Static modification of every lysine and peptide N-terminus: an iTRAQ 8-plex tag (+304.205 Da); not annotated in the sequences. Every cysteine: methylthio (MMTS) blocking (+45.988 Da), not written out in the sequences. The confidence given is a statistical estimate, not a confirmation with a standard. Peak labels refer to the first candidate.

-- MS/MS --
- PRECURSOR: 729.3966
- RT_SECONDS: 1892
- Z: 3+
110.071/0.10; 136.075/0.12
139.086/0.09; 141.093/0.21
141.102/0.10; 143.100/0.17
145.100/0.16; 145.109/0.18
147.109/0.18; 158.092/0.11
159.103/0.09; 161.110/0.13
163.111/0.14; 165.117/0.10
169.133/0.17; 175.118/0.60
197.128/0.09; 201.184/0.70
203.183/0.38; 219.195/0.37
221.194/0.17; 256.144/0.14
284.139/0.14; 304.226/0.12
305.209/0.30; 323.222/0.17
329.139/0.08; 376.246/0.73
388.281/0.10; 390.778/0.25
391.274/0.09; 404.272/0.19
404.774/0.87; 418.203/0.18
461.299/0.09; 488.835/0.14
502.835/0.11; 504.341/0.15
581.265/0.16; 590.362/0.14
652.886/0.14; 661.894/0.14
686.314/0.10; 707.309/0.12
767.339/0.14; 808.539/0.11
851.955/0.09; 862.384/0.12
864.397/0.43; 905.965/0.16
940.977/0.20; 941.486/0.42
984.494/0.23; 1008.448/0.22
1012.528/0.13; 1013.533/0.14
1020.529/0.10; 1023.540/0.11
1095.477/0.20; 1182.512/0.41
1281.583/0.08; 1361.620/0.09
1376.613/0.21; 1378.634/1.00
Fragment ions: y1 (175.118), y4 (418.203), y5 (581.265), y6 (767.339), y7 (864.397), y9 (1008.448), y10 (1095.477), y11 (1182.512), y12 (1281.583), y13 (1378.634), y14++ (905.965), b1 (376.246), b2 (808.539), b2++ (404.774), b4++ (502.835), b8++ (661.894), y1-NH3 (158.092), y13-NH3 (1361.620), b8-H2O++ (652.886), int. PV-CO (169.133), int. PV (197.128), int. PW-CO (256.144), int. PW (284.139), imm Y (136.075), intact tag (305.209)
Interpretation: AKPVSSGSPWYGADR
Assignment confidence: very strong, 99%
Molecular formula: C84[13C]14H152N26[15N]2O28
Mass error: -2.8 ppm
Share of listed intensity explained: 50%
Cleavages seen: 11 of 14
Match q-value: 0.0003
Observed mass: 2185.168 Da
Order not fixed by the main ion series: G7-S8, G12-D14

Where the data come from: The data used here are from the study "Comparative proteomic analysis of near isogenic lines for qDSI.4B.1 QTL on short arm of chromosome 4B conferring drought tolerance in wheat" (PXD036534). Sample species: Triticum aestivum. Proteolysis was carried out with trypsin. Acquisition instrument: Q Exactive HF.